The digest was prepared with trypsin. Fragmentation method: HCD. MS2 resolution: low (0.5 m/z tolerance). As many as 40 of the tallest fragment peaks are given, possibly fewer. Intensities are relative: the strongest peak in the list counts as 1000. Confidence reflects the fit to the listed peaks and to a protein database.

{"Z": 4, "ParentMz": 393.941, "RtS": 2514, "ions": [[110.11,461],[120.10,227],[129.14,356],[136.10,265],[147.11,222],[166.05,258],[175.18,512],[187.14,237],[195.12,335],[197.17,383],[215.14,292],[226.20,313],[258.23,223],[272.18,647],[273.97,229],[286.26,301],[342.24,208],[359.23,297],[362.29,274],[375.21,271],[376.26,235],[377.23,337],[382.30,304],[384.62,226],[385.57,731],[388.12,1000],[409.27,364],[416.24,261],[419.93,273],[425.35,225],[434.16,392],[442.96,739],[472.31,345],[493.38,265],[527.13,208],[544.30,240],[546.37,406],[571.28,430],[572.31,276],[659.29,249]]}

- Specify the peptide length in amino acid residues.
  13 amino acid residues.

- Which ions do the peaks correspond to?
  442.96 = y7++, 272.18 = y2, 175.18 = y1, 110.11 = Imm-H, 546.37 = y4, 197.17 = b2-H2O, 409.27 = y3, 215.14 = b2, 659.29 = y5, 187.14 = a2, 273.97 = y4++

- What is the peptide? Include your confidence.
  {"LTEDDDPQIHHPR": "confident, 99%"}

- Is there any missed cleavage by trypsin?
  It has none.

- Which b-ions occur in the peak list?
  b2.

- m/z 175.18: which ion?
  m/z 175.18 corresponds to y1, i.e. the last residue (R), charge 1+.